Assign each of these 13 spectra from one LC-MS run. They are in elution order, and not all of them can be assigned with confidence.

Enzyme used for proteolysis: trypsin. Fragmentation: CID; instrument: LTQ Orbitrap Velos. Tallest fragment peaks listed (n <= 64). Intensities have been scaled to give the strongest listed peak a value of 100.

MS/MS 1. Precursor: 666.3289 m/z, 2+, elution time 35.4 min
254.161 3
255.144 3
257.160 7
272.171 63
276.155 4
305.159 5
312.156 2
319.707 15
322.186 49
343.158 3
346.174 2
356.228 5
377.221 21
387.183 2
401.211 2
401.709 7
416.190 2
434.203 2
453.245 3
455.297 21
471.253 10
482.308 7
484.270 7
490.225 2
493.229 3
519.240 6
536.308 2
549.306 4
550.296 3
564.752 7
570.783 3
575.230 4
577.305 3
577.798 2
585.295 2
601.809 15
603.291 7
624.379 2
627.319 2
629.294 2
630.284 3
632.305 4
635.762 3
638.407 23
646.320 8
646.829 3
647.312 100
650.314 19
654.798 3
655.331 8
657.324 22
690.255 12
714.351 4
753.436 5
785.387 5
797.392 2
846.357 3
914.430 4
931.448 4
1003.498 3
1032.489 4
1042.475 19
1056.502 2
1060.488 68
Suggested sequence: ESLAQ[Deamidated]ASSREPR, 0.80
Matched peaks:
y(2)	272.171
y(7)++	401.709
y(11)++	601.809
b(9)	931.448
b(10)	1060.488
y(2)-H2O	254.161
y(2)-NH3	255.144
y(5)-NH3	627.319
y(6)-NH3	714.351
y(7)-NH3	785.387
b(3)-H2O	312.156
b(9)-NH3	914.430
b(10)-H2O	1042.475
a(10)	1032.489
p-H2O++	657.324

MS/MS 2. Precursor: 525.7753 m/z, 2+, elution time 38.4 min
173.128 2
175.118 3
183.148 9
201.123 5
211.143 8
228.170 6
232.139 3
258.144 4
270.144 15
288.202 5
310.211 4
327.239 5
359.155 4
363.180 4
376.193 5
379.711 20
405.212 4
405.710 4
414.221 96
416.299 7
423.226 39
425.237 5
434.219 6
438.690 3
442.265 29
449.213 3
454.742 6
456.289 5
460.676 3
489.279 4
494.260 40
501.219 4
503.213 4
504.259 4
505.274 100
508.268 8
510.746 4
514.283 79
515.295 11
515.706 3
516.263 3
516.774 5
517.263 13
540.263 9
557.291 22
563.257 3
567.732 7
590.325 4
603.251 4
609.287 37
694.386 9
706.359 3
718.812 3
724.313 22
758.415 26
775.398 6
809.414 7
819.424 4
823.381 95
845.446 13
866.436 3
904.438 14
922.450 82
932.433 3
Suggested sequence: KVVN[Deamidated]DFAQ[Deamidated]K, 0.99
Matched peaks:
y(4)	494.260
y(5)	609.287
y(6)	724.313
y(7)	823.381
y(8)	922.450
b(2)	228.170
b(3)	327.239
b(4)	442.265
b(5)	557.291
b(7)	775.398
b(8)	904.438
y(2)-H2O	258.144
b(2)-NH3	211.143
b(3)-NH3	310.211
b(4)-NH3	425.237
b(5)-NH3	540.263
b(5)-H2O++	270.144
p-H2O++	516.774
p-NH3++	517.263

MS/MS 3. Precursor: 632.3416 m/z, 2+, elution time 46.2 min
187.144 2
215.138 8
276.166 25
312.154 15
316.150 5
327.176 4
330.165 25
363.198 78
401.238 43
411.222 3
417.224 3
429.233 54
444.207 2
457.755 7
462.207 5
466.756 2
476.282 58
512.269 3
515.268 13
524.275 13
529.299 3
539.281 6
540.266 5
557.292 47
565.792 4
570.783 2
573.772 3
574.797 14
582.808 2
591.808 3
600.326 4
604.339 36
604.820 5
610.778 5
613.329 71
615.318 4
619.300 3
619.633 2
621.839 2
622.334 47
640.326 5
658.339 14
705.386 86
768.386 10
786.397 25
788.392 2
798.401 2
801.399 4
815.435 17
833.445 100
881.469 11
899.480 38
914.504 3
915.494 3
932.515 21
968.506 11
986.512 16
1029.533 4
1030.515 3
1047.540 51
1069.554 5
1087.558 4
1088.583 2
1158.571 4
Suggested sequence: LTDVQTQLSTR isolated at M+2, 0.99
Matched peaks:
y(2)	276.166
y(3)	363.198
y(4)	476.282
y(5)	604.339
y(6)	705.386
y(7)	833.445
y(7)++	417.224
y(8)	932.515
y(8)++	466.756
y(9)	1047.540
y(9)++	524.275
y(10)++	574.797
b(2)	215.138
b(3)	330.165
b(4)	429.233
b(5)	557.292
b(6)	658.339
b(7)	786.397
b(8)	899.480
b(9)	986.512
b(10)	1087.558
y(7)-H2O	815.435
y(8)-H2O	914.504
y(8)-NH3	915.494
y(8)-H2O++	457.755
y(9)-H2O	1029.533
y(9)-NH3	1030.515
y(9)-H2O++	515.268
y(10)-H2O++	565.792
b(3)-H2O	312.154
b(4)-H2O	411.222
b(5)-H2O	539.281
b(5)-NH3	540.266
b(6)-H2O	640.326
b(7)-H2O	768.386
b(8)-H2O	881.469
b(9)-H2O	968.506
b(10)-H2O	1069.554
a(2)	187.144
a(4)	401.238
a(5)	529.299
p-H2O++	622.334
TDV internal	316.150
TDVQ internal	444.207

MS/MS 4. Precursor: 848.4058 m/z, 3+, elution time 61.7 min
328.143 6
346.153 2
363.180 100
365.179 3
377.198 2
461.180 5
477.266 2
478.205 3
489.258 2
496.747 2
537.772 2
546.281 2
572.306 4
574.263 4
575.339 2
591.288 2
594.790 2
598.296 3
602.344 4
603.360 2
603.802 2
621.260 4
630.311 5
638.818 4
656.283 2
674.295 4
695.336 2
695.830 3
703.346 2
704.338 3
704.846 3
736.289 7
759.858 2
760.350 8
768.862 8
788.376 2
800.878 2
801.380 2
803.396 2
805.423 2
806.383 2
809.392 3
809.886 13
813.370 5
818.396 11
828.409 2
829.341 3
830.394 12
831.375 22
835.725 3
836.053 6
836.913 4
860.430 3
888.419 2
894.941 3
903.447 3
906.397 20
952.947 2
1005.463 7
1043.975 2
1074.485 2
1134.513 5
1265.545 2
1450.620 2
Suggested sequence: QVIDRDHQVNAMEVGIDEDCVR isolated at M+2, 0.90
Matched peaks:
y(3)	377.198
y(5)	621.260
y(6)	736.289
y(8)	906.397
y(9)	1005.463
y(10)	1134.513
y(11)	1265.545
y(13)	1450.620
b(8)++	496.747
b(9)++	546.281
b(11)++	638.818
b(12)++	704.338
b(13)++	768.862
b(14)++	818.396
b(16)++	903.447
b(9)-NH3++	537.772
b(10)-NH3++	594.790
b(11)-NH3++	630.311
b(12)-H2O++	695.336
b(12)-NH3++	695.830
b(13)-H2O++	759.858
b(13)-NH3++	760.350
b(14)-H2O++	809.392
b(14)-NH3++	809.886
b(16)-NH3++	894.941
b(19)-NH3++	1074.485
b(12)++ M+1	704.846

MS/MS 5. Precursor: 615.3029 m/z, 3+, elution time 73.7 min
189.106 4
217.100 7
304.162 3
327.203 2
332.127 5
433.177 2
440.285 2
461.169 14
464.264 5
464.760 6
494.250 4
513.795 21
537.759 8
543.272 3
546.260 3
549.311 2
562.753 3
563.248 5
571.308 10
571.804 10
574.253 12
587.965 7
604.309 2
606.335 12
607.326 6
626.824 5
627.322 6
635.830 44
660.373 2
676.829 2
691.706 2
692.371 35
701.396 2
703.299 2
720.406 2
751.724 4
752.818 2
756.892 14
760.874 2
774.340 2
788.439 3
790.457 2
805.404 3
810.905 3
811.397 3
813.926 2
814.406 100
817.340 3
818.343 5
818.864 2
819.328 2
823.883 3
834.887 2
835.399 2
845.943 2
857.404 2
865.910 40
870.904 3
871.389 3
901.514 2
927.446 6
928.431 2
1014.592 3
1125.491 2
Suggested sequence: ICDEIQ[Deamidated]DVHAIGFINR, 0.99
Matched peaks:
y(4)	549.311
y(5)	606.335
y(7)	790.457
y(8)++	464.264
y(9)++	513.795
y(10)++	571.308
y(11)++	635.830
y(12)++	692.371
y(13)++	756.892
y(14)++	814.406
y(14)+++	543.272
y(15)++	865.910
b(2)	217.100
b(3)	332.127
b(4)	461.169
b(5)	574.253
b(6)	703.299
b(10)	1125.491
b(10)++	563.248
b(15)++	835.399
y(11)-H2O++	626.824
y(11)-NH3++	627.322
y(14)-H2O++	805.404
y(15)-NH3++	857.404
a(2)	189.106
a(4)	433.177
a(5)	546.260
y(10)++ M+1	571.804

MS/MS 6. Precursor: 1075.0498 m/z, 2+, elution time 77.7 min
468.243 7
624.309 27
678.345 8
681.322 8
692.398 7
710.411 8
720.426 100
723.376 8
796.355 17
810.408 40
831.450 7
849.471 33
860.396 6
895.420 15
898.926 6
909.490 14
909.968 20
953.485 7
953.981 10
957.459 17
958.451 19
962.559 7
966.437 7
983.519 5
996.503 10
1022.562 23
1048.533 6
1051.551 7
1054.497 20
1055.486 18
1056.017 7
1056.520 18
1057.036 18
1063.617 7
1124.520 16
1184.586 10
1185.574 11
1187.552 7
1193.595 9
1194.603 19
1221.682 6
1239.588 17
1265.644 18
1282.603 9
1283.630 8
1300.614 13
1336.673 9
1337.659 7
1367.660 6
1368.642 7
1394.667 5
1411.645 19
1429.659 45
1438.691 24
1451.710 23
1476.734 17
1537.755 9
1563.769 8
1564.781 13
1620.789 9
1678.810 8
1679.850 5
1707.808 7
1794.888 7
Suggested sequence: ELSPALVAQGTSVVDNSSAFR isolated at M+1, 0.90
Matched peaks:
y(6)	681.322
y(7)	796.355
y(8)	895.420
y(12)	1239.588
y(13)	1367.660
y(14)	1438.691
y(15)	1537.755
y(18)++	909.968
y(19)++	953.485
b(7)	710.411
b(9)	909.490
b(7)-H2O	692.398
b(16)-NH3	1564.781
y(19)++ M+1	953.981

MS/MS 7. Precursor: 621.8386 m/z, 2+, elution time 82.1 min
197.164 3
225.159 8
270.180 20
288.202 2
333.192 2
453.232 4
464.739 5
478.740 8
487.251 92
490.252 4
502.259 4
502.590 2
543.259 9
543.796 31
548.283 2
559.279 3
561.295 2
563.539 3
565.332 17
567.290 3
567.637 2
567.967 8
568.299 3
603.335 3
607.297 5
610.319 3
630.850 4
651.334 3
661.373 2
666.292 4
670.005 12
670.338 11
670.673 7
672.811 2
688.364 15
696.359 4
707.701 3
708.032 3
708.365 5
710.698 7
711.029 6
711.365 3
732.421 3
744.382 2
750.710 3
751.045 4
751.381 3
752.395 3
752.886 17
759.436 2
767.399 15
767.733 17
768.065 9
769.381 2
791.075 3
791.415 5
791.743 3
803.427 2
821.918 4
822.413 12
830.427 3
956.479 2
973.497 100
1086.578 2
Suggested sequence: GVIPSWLDVQ[Deamidated]K, 0.35
Matched peaks:
y(4)	490.252
y(5)	603.335
y(8)	973.497
y(8)++	487.251
y(9)	1086.578
y(9)++	543.796
b(3)	270.180
y(8)-NH3	956.479
y(8)-NH3++	478.740

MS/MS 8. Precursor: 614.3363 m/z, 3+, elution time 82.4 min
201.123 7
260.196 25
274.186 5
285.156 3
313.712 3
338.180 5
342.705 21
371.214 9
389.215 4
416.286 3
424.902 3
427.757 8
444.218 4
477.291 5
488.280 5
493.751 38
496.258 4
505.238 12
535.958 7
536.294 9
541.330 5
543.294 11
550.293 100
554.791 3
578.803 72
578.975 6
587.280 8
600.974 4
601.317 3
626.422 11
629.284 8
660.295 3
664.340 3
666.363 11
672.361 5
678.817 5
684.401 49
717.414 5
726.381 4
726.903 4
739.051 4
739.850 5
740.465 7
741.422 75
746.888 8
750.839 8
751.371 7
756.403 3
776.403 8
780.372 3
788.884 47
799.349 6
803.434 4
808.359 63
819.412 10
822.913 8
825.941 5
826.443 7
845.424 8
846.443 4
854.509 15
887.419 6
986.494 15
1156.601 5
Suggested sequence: MQTGEIVQVIGPVVDVR isolated at M+1, 0.99
Matched peaks:
y(2)	274.186
y(3)	389.215
y(4)	488.280
y(6)	684.401
y(6)++	342.705
y(7)	741.422
y(7)++	371.214
y(8)	854.509
y(8)++	427.757
y(9)++	477.291
b(6)	660.295
b(8)	887.419
b(9)	986.494
b(11)	1156.601

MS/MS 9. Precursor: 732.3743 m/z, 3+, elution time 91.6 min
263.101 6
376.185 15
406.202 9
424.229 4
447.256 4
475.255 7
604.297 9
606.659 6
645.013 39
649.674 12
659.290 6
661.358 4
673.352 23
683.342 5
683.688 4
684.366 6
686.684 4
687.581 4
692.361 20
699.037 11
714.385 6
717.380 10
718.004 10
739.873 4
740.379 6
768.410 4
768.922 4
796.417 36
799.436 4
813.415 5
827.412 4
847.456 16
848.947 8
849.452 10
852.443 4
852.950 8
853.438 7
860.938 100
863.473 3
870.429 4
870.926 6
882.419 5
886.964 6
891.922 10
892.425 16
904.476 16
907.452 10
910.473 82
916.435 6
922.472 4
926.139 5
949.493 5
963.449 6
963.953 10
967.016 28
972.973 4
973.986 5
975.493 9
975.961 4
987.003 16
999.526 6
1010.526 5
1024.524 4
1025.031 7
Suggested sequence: FDIVEIPEELKEEASKYR, 0.40
Matched peaks:
y(7)	882.419
y(8)	1010.526
y(12)++	739.873
y(13)++	796.417
y(14)++	860.938
y(15)++	910.473
y(16)++	967.016
y(16)+++	645.013
y(17)++	1024.524
b(2)	263.101
b(3)	376.185
b(4)	475.255
b(5)	604.297
b(6)	717.380
a(4)	447.256
y(12)++ M+1	740.379
y(17)++ M+1	1025.031

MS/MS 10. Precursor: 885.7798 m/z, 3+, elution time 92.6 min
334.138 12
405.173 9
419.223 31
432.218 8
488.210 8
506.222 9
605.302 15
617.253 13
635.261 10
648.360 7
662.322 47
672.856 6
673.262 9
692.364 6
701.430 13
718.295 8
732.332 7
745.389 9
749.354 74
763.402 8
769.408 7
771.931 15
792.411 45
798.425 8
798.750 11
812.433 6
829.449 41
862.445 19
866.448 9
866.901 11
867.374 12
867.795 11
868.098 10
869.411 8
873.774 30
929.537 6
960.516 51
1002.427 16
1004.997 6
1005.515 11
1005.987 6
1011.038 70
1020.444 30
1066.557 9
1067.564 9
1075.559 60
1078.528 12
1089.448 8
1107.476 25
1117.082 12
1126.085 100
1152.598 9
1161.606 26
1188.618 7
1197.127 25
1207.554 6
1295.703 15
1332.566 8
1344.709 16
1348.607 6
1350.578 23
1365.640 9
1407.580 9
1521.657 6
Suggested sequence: FDAATETYVDMIQAGIIDPTKVTR, 0.90
Matched peaks:
y(6)	701.430
y(8)	929.537
y(14)++	771.931
y(15)++	829.449
y(17)++	960.516
y(18)++	1011.038
y(19)++	1075.559
y(20)++	1126.085
y(21)++	1161.606
y(22)++	1197.127
b(3)	334.138
b(4)	405.173
b(5)	506.222
b(6)	635.261
y(19)-H2O++	1066.557
y(20)-H2O++	1117.082
y(21)-H2O++	1152.598
y(22)-NH3++	1188.618
b(5)-H2O	488.210
b(6)-H2O	617.253
b(7)-H2O	718.295

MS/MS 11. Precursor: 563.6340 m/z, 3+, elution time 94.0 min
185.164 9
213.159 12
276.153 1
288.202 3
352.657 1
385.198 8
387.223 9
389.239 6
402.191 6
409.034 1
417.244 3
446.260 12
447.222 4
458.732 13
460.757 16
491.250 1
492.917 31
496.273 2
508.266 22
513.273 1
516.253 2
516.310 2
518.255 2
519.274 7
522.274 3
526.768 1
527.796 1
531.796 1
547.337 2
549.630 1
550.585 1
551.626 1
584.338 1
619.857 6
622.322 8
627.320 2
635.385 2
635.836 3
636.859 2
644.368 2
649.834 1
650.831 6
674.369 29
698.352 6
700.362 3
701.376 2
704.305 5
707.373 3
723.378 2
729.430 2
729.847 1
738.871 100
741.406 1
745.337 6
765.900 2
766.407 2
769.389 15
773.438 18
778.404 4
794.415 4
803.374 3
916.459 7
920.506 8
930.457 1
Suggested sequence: VLPGMQ[Deamidated]AAFVDIGLEK, 0.95
Matched peaks:
y(2)	276.153
y(3)	389.239
y(4)	446.260
y(6)	674.369
y(7)	773.438
y(7)++	387.223
y(8)	920.506
y(8)++	460.757
y(9)++	496.273
y(10)++	531.796
y(14)++	738.871
y(14)+++	492.917
b(2)	213.159
b(6)	627.320
b(7)	698.352
b(8)	769.389
b(9)	916.459
a(2)	185.164

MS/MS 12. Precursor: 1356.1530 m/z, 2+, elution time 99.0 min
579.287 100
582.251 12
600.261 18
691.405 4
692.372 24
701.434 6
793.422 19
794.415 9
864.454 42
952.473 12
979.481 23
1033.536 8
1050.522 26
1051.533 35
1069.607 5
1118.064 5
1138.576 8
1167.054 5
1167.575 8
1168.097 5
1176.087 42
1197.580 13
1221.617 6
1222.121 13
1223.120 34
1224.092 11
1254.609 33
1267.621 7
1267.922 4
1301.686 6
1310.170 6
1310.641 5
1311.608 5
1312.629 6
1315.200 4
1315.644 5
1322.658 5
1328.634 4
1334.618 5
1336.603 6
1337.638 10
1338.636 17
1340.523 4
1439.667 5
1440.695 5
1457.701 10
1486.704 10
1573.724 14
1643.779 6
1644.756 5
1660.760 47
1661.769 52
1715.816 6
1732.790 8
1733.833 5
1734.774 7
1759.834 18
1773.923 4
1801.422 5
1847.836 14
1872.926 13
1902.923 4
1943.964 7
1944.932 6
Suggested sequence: SGSQ[Deamidated]PAAPAALVSSMTGFADATLPSGYR, 0.95
Matched peaks:
y(5)	579.287
y(6)	692.372
y(7)	793.422
y(8)	864.454
y(9)	979.481
y(10)	1050.522
y(11)	1197.580
y(12)	1254.609
y(14)	1486.704
y(15)	1573.724
y(16)	1660.760
y(17)	1759.834
y(18)	1872.926
y(19)	1943.964
y(24)++	1176.087
y(27)++	1312.629
b(7)	600.261
b(11)	952.473
b(12)	1051.533
b(13)	1138.576
b(16)	1457.701
b(18)	1661.769
b(19)	1732.790
b(20)	1847.836
y(13)-H2O	1337.638
y(24)-NH3++	1167.575
b(7)-H2O	582.251
b(12)-H2O	1033.536
b(15)-H2O	1338.636
b(16)-H2O	1439.667
b(16)-NH3	1440.695
b(18)-H2O	1643.779
b(18)-NH3	1644.756
b(19)-NH3	1715.816

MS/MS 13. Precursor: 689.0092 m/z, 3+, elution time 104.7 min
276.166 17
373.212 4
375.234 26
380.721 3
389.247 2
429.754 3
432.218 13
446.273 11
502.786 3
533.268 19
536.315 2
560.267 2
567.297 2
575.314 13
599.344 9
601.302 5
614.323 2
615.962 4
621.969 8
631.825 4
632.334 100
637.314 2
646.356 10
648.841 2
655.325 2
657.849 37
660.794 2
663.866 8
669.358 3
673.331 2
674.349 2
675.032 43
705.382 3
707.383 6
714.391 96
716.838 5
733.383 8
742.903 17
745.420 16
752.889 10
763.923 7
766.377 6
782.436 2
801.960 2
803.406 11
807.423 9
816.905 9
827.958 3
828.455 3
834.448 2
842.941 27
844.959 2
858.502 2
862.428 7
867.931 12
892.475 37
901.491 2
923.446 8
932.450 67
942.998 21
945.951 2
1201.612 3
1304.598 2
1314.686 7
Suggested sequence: SIEETLEEEIMKVTGEAR isolated at M+1, 0.99
Matched peaks:
y(4)	432.218
y(5)	533.268
y(6)	632.334
y(7)++	380.721
y(9)++	502.786
y(10)++	567.297
y(11)++	631.825
y(13)++	752.889
y(14)++	803.406
y(15)++	867.931
y(16)++	932.450
y(16)+++	621.969
b(5)	560.267
b(6)	673.331
b(11)	1304.598
b(12)++	716.838
b(13)++	766.377
b(14)++	816.905
y(6)-H2O	614.323
y(16)-H2O++	923.446
b(6)-H2O	655.325